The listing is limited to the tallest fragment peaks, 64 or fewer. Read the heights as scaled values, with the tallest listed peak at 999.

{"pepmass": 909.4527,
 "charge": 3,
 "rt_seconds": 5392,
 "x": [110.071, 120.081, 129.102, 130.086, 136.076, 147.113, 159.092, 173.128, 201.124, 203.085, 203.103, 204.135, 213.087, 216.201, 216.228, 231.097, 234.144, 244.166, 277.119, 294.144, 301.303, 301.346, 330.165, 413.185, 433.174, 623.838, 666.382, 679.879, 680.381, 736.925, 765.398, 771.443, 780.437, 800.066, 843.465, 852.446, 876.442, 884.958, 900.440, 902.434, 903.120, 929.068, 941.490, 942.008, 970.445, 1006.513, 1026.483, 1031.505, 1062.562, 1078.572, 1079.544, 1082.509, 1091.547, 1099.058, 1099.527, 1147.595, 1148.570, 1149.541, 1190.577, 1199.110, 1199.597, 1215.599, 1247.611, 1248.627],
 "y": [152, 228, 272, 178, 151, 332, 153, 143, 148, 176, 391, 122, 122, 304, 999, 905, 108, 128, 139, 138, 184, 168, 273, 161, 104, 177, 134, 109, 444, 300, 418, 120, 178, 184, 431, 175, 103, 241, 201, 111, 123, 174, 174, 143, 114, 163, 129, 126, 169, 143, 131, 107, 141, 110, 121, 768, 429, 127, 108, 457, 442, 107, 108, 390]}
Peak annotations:
| m/z | ion |
|---|---|
| 147.11 | y1+ |
| 234.14 | y2+ |
| 884.96 | y15++ |
| 941.49 | y16++ |
| 1099.06 | y18++ |
| 1147.60 | y19++ |
| 1199.11 | y20++ |
| 1248.63 | y21++ |
| 231.10 | b2+ |
| 330.17 | b3+ |
| 433.17 | b4+ |
| 1190.58 | b20++ |
| 129.10 | y1-H2O+ |
| 130.09 | y1-NH3+ |
| 876.44 | y15-NH3++ |
| 213.09 | b2-H2O+ |
| 203.10 | a2+ |
| 110.07 | imm(H) |
| 159.09 | imm(W) |
Shortlist:
  TEVCPWEIHSQSLLEDENRLISK | 0.90
Modifications: none
Theoretical neutral mass: 2725.3381 Da
Share of listed intensity explained: 37%
Cleavages seen: 9 of 22
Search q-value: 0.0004
Protein match: Metabotropic glycine receptor (Gpr158, Q8C419)
Location: 1063-1085
Organism: Mus musculus
Stretches of unproven order: T1-E2, W6-E7, H9-L20

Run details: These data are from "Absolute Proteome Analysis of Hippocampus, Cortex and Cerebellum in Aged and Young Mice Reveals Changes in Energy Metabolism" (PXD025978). Sampled organism(s): Mus musculus. Experimental condition: strain: C57BL/10J; extract: SDS lysate, MED FASP LysC and trypsin digest. Protease for the digest: trypsin. The fragmentation method was HCD, and the measurements were made on Q Exactive HF.